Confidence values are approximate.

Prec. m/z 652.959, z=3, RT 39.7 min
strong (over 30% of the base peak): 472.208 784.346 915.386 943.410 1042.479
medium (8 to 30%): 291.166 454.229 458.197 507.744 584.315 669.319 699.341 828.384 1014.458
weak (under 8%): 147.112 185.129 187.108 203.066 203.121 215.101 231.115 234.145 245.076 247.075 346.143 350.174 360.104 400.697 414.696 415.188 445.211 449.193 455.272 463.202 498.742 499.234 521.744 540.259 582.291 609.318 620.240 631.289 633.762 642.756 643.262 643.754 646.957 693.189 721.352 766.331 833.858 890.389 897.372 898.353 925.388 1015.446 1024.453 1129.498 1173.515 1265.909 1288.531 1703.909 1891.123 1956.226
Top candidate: IRNAEDEDVMDSQYGSK (confidence 0.99)
PTMs: none
Formula: C79H125N23O33S
Calculated monoisotopic mass: 1955.8531 Da
Bonds covered: 13 of 16
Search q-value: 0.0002
Taxon: Schizosaccharomyces pombe
Neutral mass: 1955.855 Da
Residues the ladder does not order: I1-A4
Ion assignments: b8+ at 943.410, y8+ at 915.386, y7+ at 784.346, b9+ at 1042.479, b8++ at 472.208, y6+ at 669.319, y8++ at 458.197, y4+ at 454.229, y9+ at 1014.458, b7+ at 828.384, b6+ at 699.341, y3+ at 291.166, b5+ at 584.315, b9++ at 521.744, internal-ED at 245.076, y5+ at 582.291, internal-MD at 247.075, b8-H2O++ at 463.202, b7++ at 414.696, internal-DED at 360.104, y7-H2O+ at 766.331, internal-DV-CO at 187.108, y8-H2O+ at 897.372, b4+ at 455.272, y8-NH3+ at 898.353, b6++ at 350.174, y2+ at 234.145, y1+ at 147.112, y8-H2O++ at 449.193, internal-VM-CO at 203.121, b10+ at 1173.515, internal-DV at 215.101, internal-DS at 203.066, internal-VM at 231.115, precursor-H2O+++ at 646.957, b14++ at 833.858, internal-DVM at 346.143

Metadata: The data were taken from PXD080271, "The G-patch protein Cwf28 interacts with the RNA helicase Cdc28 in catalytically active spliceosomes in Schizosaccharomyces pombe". Organism of origin: Schizosaccharomyces pombe. Sample conditions: strain: h- cwf28-TAP::KanMX4; genotype: Cwf28 C-terminally TAP-tagged; material: tandem affinity purification eluate from cells; treatment: bait: Cwf28-TAP; medium: YE + 5S, 32 °C; extract: tandem affinity purification, tryptic digest. The peptides come from proteins digested with trypsin. Mass spectrometer: LTQ Orbitrap Elite. Fragmentation method: HCD.